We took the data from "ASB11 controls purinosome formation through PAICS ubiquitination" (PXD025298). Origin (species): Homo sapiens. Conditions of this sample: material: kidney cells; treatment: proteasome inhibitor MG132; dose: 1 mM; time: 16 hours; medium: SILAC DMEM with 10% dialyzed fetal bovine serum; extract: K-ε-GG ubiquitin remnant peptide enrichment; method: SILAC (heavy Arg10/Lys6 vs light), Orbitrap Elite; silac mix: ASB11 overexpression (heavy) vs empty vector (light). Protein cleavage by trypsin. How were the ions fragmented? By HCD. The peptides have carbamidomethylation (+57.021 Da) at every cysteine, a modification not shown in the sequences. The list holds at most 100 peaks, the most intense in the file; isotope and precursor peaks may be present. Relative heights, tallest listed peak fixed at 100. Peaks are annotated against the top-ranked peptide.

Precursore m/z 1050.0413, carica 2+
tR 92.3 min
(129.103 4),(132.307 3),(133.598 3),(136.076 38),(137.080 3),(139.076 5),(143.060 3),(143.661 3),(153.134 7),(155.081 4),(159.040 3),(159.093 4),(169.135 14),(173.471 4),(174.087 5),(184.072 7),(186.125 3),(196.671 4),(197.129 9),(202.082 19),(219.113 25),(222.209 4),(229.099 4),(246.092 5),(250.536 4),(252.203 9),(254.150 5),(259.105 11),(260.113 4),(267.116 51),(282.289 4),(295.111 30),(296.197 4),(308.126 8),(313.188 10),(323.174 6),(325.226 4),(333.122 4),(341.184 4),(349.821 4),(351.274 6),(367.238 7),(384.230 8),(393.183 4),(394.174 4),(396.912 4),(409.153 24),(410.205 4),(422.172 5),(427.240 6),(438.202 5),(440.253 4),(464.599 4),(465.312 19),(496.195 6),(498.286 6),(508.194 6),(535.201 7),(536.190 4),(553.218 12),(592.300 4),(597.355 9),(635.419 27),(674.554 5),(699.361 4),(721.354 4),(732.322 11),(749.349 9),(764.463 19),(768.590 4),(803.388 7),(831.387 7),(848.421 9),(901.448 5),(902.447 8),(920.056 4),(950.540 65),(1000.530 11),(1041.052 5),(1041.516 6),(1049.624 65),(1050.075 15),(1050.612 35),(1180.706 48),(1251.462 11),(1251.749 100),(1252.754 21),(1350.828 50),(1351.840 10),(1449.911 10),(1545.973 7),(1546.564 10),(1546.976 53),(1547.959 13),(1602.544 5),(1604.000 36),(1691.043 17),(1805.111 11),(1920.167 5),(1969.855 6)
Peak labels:
136.076 immonium Y
137.080 immonium Y isotope
153.134 y1
159.093 immonium W
252.203 y2
254.150 int(GPV)
259.105 int(NSG)
260.113 int(NSG) isotope
267.116 a2
295.111 b2
296.197 int(PVV)
313.188 int(NVV)
333.122 int(MNS)
341.184 int(SGPV)
351.274 y3
367.238 int(PVVA)
384.230 int(GLNV)
409.153 b3
465.312 y4
496.195 b4
535.201 b5-H2O
536.190 b5-NH3
553.218 b5
635.419 y6
732.322 b7-NH3
749.349 b7
764.463 y7
831.387 b8-NH3
848.421 b8
901.448 b9-H2O
902.447 b9-NH3
950.540 y8
1041.052 p-H2O++
1041.516 p-NH3++
Best match: YMNSGPVVAMVWEGLNVVK[Label:13C(6)]
Estimated confidence: confident, 99%
Elemental formula: C89[13C]6H149N23O26S2; Order not shown by the fragments: Y1-M2, P6-V7, A9-V11, G14-L15